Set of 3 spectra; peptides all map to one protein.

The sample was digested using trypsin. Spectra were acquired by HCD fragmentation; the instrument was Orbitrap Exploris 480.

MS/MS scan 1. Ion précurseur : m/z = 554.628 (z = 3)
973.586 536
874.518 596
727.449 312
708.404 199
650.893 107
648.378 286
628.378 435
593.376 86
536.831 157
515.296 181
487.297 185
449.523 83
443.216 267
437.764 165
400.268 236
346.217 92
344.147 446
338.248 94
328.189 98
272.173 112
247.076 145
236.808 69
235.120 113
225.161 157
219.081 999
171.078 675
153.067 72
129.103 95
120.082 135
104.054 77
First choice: DMDDLVVFVLDKPR
Estimated confidence: high, 99%
Explained peaks:
  104.054 imm(M)
  120.082 imm(F)
  219.081 a2
  247.076 b2
  272.173 y2
  328.189 DLV internal
  344.147 DDL internal
  400.268 y3
  437.764 y7 2+
  443.216 DDLV internal
  487.297 y8 2+
  515.296 y4
  536.831 y9 2+
  593.376 y10 2+
  628.378 y5
  650.893 y11 2+
  708.404 y12 2+
  727.449 y6
  874.518 y7
  973.586 y8

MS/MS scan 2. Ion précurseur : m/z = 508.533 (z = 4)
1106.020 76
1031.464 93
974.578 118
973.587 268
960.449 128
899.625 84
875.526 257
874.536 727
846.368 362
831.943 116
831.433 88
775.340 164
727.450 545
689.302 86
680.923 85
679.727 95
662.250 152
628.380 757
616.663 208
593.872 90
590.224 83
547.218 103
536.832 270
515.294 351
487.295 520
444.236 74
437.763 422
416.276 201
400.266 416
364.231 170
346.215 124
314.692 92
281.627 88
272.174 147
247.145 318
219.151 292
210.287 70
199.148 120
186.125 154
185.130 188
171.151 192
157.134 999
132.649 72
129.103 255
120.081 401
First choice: ALGKDMDDLVVFVLDKPR
Estimated confidence: high, 99%
Explained peaks:
  120.081 imm(F)
  157.134 a2
  185.130 b2
  186.125 GK internal
  219.151 VF-CO internal
  247.145 VF internal
  272.174 y2
  314.692 y5 2+
  346.215 VVF internal
  364.231 y6 2+
  400.266 y3
  437.763 y7 2+
  487.295 y8 2+
  515.294 y4
  536.832 y9 2+
  628.380 y5
  727.450 y6
  831.433 y14 2+
  846.368 b8
  973.587 y8

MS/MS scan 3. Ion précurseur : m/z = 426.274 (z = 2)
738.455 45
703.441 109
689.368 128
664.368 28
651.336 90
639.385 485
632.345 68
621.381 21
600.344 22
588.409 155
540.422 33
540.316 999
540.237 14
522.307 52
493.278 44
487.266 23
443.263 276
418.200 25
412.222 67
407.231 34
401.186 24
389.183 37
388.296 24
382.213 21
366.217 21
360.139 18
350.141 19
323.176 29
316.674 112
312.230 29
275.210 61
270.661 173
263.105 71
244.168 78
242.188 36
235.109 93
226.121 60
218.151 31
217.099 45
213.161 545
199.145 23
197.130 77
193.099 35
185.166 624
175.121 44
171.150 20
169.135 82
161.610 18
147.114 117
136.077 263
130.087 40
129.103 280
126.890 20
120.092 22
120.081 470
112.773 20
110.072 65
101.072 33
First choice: LVVPPQAK
Estimated confidence: high, 99%
Explained peaks:
  101.072 imm(Q)
  129.103 y1-H2O
  130.087 y1-NH3
  147.114 y1
  169.135 VP-CO internal
  171.150 VV-CO internal
  185.166 a2
  197.130 VP internal
  199.145 VV internal
  213.161 b2
  218.151 y2
  226.121 PQ internal
  270.661 y5 2+
  312.230 b3
  443.263 y4
  540.316 y5
  639.385 y6
  738.455 y7

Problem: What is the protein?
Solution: Fructose-1,6-bisphosphatase (glpX, A0A4P6HK95, Solidesulfovibrio carbinolicus).

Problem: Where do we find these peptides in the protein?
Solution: LVVPPQAK (127-134), ALGKDMDDLVVFVLDKPR (153-170), DMDDLVVFVLDKPR (157-170).

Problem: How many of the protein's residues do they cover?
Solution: Residues covered: 26; residues in the protein: 327; coverage: 8%.